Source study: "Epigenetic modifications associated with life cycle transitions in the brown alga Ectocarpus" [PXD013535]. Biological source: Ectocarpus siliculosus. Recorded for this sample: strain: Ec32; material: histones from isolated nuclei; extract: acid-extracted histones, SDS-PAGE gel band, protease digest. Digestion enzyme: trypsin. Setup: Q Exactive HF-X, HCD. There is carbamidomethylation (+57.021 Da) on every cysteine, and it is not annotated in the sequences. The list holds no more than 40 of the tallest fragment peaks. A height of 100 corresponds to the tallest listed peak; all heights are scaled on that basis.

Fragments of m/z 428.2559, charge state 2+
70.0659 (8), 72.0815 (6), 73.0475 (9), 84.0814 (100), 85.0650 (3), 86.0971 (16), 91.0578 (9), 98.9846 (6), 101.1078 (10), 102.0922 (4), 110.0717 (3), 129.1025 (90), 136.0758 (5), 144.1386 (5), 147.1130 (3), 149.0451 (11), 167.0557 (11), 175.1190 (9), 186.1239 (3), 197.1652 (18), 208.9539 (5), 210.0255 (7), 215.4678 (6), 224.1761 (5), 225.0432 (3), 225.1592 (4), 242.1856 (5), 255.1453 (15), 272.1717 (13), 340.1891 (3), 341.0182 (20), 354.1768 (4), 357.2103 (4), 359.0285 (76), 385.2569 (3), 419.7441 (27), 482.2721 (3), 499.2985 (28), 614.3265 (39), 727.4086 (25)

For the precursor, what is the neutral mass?
Computed: 854.497 Da. Method: (m/z − 1.00728) × 2.

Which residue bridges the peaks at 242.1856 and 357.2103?
The residue mass of aspartate (D) is 115.0269, which matches the gap of 115.0247.

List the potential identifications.
KLDNLPR
Match confidence: almost certain
Alternatives: nothing close

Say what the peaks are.
Imm-P (70.0659); Imm-K-NH3 (84.0814); Imm-L/I (86.0971); a1 (101.1078); y1 (175.1190); b2-H2O (224.1761); b2-NH3 (225.1592); b2 (242.1856); y2-NH3 (255.1453); y2 (272.1717); b3-NH3 (340.1891); b3 (357.2103); y3 (385.2569); precursor-NH3 2+ (419.7441); y4-NH3 (482.2721); y4 (499.2985); y5 (614.3265); y6 (727.4086)

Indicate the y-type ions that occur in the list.
y1, y2, y3, y4, y5 and y6.